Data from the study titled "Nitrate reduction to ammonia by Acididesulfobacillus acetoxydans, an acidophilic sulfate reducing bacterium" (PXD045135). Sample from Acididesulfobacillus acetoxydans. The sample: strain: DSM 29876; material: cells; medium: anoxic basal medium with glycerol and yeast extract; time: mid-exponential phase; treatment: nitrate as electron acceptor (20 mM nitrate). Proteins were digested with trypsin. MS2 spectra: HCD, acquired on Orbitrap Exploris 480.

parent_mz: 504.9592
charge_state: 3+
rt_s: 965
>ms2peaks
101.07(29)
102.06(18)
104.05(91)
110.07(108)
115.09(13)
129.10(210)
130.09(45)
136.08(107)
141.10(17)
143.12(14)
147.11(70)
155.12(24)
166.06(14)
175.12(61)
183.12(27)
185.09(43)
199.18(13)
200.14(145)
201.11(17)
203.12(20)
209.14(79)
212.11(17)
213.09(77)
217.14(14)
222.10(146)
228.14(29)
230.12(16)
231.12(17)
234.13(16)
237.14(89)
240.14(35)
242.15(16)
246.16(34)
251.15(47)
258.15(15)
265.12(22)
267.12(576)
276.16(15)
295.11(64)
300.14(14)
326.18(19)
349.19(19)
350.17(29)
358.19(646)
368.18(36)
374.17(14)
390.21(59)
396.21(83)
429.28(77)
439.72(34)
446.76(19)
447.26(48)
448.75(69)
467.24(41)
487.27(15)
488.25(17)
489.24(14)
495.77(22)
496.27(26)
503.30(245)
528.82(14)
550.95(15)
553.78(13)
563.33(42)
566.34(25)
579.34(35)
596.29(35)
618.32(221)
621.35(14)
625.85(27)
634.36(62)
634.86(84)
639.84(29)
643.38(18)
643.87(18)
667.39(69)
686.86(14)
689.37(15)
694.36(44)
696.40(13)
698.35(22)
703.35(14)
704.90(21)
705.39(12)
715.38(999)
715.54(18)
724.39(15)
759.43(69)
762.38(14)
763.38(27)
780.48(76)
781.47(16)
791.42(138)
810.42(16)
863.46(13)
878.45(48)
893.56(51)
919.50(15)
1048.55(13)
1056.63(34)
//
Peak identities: {"147.11": "y1+", "429.28": "y4+", "566.34": "y5+", "667.39": "y6+", "780.48": "y7+", "893.56": "y8+", "1056.63": "y9+", "528.82": "y9++", "579.34": "y10++", "643.38": "y11++", "228.14": "b2+", "129.10": "y1-H2O+", "130.09": "y1-NH3+", "634.36": "y11-H2O++", "634.86": "y11-NH3++", "715.38": "b6-H2O+", "200.14": "a2+", "101.07": "immonium Q", "110.07": "immonium H", "136.08": "immonium Y"}
Peptide: NLQTYLITHPGKK
Posterior probability: 99%
Formula: C69H113N19O19; Monoisotopic mass: 1511.8460 Da; Cleavages seen: 9 of 12; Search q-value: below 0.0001; Source protein: 1,4-alpha-glucan branching enzyme GlgB (glgB, A0A8S0Y483); Taxon: Acididesulfobacillus acetoxydans; Residues whose order the peaks leave open: N1-L2, P10-K12
Apparently also in the isolation window: HVMVEKPMAMTLK (3+), giving b2+ 237.14, b3+ 368.18, b4+ 467.24, y5+ 563.33, b5+ 596.29, y6+ 694.36, b6+ 724.39, y7+ 791.42, y9+ 1048.55